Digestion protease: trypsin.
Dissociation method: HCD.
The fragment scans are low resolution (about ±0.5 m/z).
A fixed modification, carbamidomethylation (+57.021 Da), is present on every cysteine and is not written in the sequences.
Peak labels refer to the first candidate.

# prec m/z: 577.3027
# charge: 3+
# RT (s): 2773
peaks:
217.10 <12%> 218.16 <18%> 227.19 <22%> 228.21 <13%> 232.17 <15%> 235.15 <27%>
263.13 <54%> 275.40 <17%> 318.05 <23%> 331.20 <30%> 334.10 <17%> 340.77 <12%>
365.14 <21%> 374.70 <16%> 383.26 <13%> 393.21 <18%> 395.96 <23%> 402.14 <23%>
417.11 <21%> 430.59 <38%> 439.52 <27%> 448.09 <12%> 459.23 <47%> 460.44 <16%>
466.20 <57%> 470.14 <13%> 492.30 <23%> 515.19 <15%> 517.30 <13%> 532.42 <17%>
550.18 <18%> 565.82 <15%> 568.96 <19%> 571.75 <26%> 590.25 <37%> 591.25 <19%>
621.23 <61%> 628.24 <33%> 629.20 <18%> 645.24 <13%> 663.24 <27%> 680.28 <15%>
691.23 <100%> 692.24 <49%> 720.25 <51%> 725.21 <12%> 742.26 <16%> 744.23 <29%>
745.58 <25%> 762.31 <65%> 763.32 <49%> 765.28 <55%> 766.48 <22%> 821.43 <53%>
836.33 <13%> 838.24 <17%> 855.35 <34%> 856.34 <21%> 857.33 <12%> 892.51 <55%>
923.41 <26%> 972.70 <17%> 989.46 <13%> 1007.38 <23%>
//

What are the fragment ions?
232.17 (y2); 331.20 (y3); 459.23 (y4); 590.25 (y5); 691.23 (y6); 762.31 (y7); 989.46 (y9); 227.19 (b2); 628.24 (b6); 855.35 (b8); 591.25 (y5+i); 692.24 (y6+i); 856.34 (b8+i)

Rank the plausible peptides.
* ILGDNDINIATMQVGR: 99%

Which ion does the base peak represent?
At m/z 691.23: y6, corresponding to the last 6 residues (TMQVGR), charge 1+.